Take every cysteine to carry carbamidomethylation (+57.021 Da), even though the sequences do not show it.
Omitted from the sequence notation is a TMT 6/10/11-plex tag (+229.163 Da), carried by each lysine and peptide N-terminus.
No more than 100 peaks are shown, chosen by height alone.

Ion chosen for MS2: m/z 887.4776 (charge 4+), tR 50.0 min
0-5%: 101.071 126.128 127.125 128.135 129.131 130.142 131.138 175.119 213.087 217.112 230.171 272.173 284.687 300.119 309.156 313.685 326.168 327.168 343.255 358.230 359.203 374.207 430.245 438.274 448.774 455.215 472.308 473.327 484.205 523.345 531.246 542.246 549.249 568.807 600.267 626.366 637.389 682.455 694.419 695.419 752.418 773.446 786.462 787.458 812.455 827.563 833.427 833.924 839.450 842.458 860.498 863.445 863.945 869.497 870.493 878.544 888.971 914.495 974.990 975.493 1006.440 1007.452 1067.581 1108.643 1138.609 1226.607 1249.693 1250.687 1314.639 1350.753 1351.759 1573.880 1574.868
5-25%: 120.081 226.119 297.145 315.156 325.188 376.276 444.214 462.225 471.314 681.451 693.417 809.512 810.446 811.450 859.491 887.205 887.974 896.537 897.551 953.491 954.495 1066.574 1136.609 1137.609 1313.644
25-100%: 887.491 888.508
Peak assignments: imm(Q) at 101.071 | imm(F) at 120.081 | reporter at 126.128 | reporter at 127.125 | reporter at 128.135 | reporter at 129.131 | reporter at 130.142 | reporter at 131.138 | y1 at 175.119 | tag ion at 230.171 | internal SPD at 300.119 | internal PTQ-H2O at 309.156 | y6^2 at 313.685 | internal PQV at 325.188 | internal PTQ at 327.168 | b1 at 358.230 | y3 at 359.203 | y4 at 430.245 | internal PQVL at 438.274 | internal PDLE at 455.215 | b2 at 471.314 | y11^2 at 568.807 | y6 at 626.366 | b4 at 681.451 | b4 iso1 at 682.455 | b5 at 809.512 | y8 at 810.446 | y8 iso1 at 811.450 | y8 iso2 at 812.455 | y16-H2O^2 at 842.458 | b6-H2O at 878.544 | b6 at 896.537 | y11 at 1136.609 | y11 iso1 at 1137.609 | y11 iso2 at 1138.609 | y12 at 1249.693 | y12 iso1 at 1250.687 | b10 at 1350.753 | b10 iso1 at 1351.759 | y15 at 1573.880
Best hit: QIPLQSPDLEFGSGFQPQVLPTQPSPVAPSR [0.99]
PTMs: only the fixed ones
Formula: C158[13C]4H253N40[15N]O48
Theoretical neutral mass: 3545.8721 Da
Mass error: +2.6 ppm
Matched intensity: 33%
Bonds covered: 14 of 30
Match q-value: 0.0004
Protein match: ER membrane protein complex subunit 1 (Emc1, A0A8I5ZYA8)
Precursor neutral mass: 3545.881 Da
Order not fixed by the main ion series: P3-L4, P7-E10, F11-Q16, P17-V19, P21-Q23, P24-S25, P26-V27, P29-S30

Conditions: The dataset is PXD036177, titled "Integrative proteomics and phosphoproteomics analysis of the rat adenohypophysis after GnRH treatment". Taxon: Rattus norvegicus. Sample details: material: adenohypophysis; multiplexed conditions: negative control and GnRH (gonadorelin) treated. The peptides come from proteins digested with trypsin. For these measurements the instrument was Q Exactive HF and fragmentation was done by HCD.